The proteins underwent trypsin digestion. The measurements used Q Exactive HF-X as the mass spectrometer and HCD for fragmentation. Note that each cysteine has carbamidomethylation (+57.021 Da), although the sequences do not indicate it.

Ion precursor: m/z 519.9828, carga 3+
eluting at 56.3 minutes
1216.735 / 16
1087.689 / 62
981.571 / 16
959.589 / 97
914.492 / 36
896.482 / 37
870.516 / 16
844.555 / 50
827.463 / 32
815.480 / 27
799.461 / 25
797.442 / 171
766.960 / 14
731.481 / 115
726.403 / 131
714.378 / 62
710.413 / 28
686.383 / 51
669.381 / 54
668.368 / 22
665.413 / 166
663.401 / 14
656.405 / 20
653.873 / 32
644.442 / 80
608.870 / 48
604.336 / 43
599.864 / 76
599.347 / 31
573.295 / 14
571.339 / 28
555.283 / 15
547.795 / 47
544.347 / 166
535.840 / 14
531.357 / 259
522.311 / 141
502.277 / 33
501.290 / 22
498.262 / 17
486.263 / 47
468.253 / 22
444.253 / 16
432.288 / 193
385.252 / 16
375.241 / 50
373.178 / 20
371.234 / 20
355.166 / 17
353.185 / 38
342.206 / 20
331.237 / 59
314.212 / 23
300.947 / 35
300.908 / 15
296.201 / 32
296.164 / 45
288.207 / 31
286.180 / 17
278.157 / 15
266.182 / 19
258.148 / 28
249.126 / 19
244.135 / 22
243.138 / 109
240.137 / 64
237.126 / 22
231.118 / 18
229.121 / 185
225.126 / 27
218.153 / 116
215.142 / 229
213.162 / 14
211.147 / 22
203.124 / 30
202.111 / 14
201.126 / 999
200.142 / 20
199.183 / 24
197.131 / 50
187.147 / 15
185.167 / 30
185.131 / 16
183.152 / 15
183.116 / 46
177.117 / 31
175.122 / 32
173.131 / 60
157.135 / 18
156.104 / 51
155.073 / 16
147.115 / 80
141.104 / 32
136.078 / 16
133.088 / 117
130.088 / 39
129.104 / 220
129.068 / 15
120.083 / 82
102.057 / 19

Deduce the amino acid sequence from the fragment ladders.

The 3+ precursor at m/z 519.9828 corresponds to a neutral mass of 1556.927 Da.

y ions, from the C-terminus, starting at water plus a proton (19.018):
y1 147.115: +128.097 = K
y2 218.153: +71.038 = A
y3 331.237: +113.084 = L/I
y4 432.288: +101.051 = T
y5 531.357: +99.069 = V
y6 644.442: +113.085 = L/I
y7 731.481: +87.039 = S
y8 844.555: +113.074 = L/I
y9 959.589: +115.034 = D
y10 1087.689: +128.100 = K
y11 1216.735: +129.046 = E
Remaining mass between the last y ion and MH+: 341.20 = a gap, not read here

b series (read from the N-terminus; start 1.007, a proton):
b2 229.121: +228.114 = a gap, perhaps D + L/I, or E + V
b3 342.206: +113.085 = L/I
b5 599.347: +257.141 = a gap, perhaps E + K, or R + T
b6 714.378: +115.031 = D
b7 827.463: +113.085 = L/I
b8 914.492: +87.029 = S

The steps fix <gap 228.114>LEKDLSLVTLAK, where a mass stands for residues that they leave open. L is written for L/I.

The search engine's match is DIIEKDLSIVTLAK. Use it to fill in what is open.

DI weighs 228.111, for the gap of 228.114.
The peptide's calculated mass is 1556.903 Da.

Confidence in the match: 0.99
Identified fragments: 102.057: immonium E | 129.104: y1-H2O | 130.088: y1-NH3 | 147.115: y1 | 157.135: int(LA-CO) | 185.131: int(LA) | 185.167: int(IV-CO) | 187.147: int(TL-CO) | 197.131: int(TL-H2O) | 200.142: y2-H2O | 201.126: a2 | 213.162: int(IV) | 215.142: int(TL) | 218.153: y2 | 225.126: int(IE-H2O) | 229.121: b2 | 240.137: int(EK-H2O) | 243.138: int(IE) | 244.135: int(KD) | 258.148: int(EK) | 266.182: y5++ | 286.180: int(TLA) | 314.212: a3 | 331.237: y3 | 342.206: b3 | 355.166: int(EKD-H2O) | 371.234: int(IEK) | 373.178: int(EKD) | 385.252: int(VTLA) | 432.288: y4 | 444.253: int(KDLS) | 486.263: int(IEKD) | 531.357: y5 | 544.347: y10++ | 599.347: b5 | 599.864: y11-H2O++ | 608.870: y11++ | 644.442: y6 | 656.405: y12-H2O++ | 665.413: y12++ | 686.383: a6 | 714.378: b6 | 731.481: y7 | 827.463: b7 | 844.555: y8 | 896.482: b8-H2O | 914.492: b8 | 959.589: y9 | 1087.689: y10 | 1216.735: y11